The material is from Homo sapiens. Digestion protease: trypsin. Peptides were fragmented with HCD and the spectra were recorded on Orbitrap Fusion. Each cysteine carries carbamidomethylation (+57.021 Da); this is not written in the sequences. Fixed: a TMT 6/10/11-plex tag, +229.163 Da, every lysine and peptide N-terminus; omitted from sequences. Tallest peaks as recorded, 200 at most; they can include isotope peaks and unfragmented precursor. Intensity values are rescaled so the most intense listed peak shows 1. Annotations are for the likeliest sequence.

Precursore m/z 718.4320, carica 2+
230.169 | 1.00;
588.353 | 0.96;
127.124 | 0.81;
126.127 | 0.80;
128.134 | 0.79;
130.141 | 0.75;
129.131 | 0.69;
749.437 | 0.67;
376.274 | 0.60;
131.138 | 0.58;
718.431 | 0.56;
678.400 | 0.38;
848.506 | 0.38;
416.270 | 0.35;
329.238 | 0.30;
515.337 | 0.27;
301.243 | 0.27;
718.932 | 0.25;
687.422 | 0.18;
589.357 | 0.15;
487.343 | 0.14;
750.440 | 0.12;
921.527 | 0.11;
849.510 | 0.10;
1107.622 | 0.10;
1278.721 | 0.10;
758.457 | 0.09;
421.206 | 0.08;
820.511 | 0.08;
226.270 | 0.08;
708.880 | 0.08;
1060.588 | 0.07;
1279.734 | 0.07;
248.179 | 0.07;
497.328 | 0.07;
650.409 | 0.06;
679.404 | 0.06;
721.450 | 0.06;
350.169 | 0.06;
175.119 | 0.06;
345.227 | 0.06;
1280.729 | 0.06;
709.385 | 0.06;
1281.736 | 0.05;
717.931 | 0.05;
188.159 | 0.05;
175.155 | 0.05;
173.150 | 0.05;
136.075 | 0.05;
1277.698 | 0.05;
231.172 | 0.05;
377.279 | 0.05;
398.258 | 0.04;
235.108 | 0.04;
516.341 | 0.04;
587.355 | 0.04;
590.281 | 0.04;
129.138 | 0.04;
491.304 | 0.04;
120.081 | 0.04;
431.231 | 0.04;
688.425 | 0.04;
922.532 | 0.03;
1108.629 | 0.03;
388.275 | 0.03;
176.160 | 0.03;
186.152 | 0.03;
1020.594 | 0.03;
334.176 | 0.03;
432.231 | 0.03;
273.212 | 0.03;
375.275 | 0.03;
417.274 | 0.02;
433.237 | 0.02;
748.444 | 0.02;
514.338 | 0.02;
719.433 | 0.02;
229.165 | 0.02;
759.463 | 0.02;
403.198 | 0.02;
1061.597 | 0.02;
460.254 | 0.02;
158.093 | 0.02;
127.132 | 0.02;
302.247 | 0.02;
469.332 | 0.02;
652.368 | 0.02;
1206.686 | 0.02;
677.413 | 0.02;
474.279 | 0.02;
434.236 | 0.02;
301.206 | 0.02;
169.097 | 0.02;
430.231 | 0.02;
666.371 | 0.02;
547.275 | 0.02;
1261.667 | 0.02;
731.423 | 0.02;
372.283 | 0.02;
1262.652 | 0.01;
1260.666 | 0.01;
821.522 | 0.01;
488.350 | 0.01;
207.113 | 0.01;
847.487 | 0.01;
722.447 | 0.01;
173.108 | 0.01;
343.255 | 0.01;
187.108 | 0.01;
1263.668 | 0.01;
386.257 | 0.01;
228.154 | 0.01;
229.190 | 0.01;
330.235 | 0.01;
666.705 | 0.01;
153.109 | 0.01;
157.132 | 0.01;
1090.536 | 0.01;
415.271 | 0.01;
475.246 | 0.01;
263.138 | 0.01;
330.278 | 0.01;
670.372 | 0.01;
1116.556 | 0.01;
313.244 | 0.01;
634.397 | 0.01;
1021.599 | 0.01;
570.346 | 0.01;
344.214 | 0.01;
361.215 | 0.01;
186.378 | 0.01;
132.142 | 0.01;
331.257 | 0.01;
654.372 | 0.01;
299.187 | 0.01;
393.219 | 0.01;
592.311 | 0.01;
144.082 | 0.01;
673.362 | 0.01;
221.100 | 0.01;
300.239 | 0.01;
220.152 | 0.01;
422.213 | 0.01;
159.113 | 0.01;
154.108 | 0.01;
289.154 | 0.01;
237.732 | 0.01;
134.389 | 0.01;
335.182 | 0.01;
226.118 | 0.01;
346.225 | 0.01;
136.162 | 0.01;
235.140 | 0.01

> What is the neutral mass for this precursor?
1434.849 Da, calculated as (m/z − 1.00728) × 2.

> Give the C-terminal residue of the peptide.
Lysine, symbol K.

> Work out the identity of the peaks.
126.127  tag reporter
127.124  tag reporter
127.132  tag reporter
128.134  tag reporter
129.131  tag reporter
129.138  tag reporter
130.141  tag reporter
131.138  tag reporter
132.142  tag reporter isotope
136.075  imm Y
159.113  SV-CO internal
169.097  SV-H2O internal
187.108  SV internal
207.113  YA-CO internal
230.169  tag ion
231.172  tag ion isotope
235.108  YA internal
263.138  VY internal
301.243  a(1)
302.247  a(1) isotope
329.238  b(1)
334.176  VYA internal
335.182  VYA internal isotope
344.214  y(4)++
350.169  SVY internal
376.274  y(1)
377.279  y(1) isotope
388.275  a(2)
398.258  b(2)-H2O
416.270  b(2)
417.274  b(2) isotope
421.206  SVYA internal
422.213  SVYA internal isotope
431.231  YAVP internal
474.279  y(2)-NH3
487.343  a(3)
488.350  a(3) isotope
491.304  y(2)
497.328  b(3)-H2O
515.337  b(3)
516.341  b(3) isotope
570.346  y(3)-H2O
588.353  y(3)
589.357  y(3) isotope
650.409  a(4)
678.400  b(4)
679.404  b(4) isotope
687.422  y(4)
688.425  y(4) isotope
718.431  p++
718.932  p++ isotope
719.433  p++ 2nd isotope
731.423  b(5)-H2O
749.437  b(5)
750.440  b(5) isotope
758.457  y(5)
759.463  y(5) isotope
820.511  a(6)
848.506  b(6)
849.510  b(6) isotope
921.527  y(6)
922.532  y(6) isotope
1020.594  y(7)
1021.599  y(7) isotope
1060.588  b(8)
1061.597  b(8) isotope
1107.622  y(8)
1108.629  y(8) isotope

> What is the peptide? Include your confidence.
1) VSVYAVPDK (confidence 0.99)